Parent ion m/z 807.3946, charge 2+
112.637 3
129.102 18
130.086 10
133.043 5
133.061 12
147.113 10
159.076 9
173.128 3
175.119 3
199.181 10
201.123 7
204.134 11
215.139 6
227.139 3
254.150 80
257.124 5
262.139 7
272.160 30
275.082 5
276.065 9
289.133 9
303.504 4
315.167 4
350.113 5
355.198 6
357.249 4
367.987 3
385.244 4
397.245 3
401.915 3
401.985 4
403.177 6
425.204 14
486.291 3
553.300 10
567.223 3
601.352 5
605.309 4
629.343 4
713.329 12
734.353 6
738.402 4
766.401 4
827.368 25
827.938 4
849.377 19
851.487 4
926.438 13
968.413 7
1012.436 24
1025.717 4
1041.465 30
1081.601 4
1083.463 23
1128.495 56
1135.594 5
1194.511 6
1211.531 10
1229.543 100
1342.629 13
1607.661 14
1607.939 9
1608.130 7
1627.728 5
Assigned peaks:
147.113 → y1+ +K
262.139 → y2+ +D
425.204 → y3+ +Y
553.300 → y4+ +K
713.329 → y5+ +C[Carbamidomethyl]
827.368 → y6+ +N
926.438 → y7+ +V
1041.465 → y8+ +D
1128.495 → y9+ +S
1229.543 → y10+ +T
1342.629 → y11+ +L
159.076 → b2+ +AS
272.160 → b3+ +L
385.244 → b4+ +L
486.291 → b5+ +T
129.102 → y1-H2O+
130.086 → y1-NH3+
1211.531 → y10-H2O+
254.150 → b3-H2O+
357.249 → a4+
173.128 → SL-CO internal
201.123 → SL internal
215.139 → LT internal
275.082 → NC[Carbamidomethyl] internal
289.133 → C[Carbamidomethyl]K internal
403.177 → NC[Carbamidomethyl]K internal
567.223 → C[Carbamidomethyl]KYD internal
133.043 → imm(C(cam))
Peptide call: ASLLTSDVNC[Carbamidomethyl]KYDK [very strong, 99%]
Mods: carbamidomethylation on C10 | Monoisotopic mass: 1612.7767 Da | Error: -1.3 ppm | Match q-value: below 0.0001 | From protein: Aconitate hydratase, mitochondrial (A0A3Q0KGR3) | Location: 317-330 | Measured neutral mass: 1612.775 Da | Order not shown by the fragments: A1-S2
Probably mixed in: DC[Carbamidomethyl]QQAYDEC[Carbamidomethyl]LQGK (2+, m/z 807.83): y2+ 204.134, b2+ 276.065, y5+ 605.309, y6+ 734.353, y7+ 849.377, y8+ 1012.436

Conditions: The sample was sourced from Schistosoma mansoni. Recorded for this sample: material: esophageal fragment; time: adult, 45 days after mouse infection. The sample was digested using trypsin.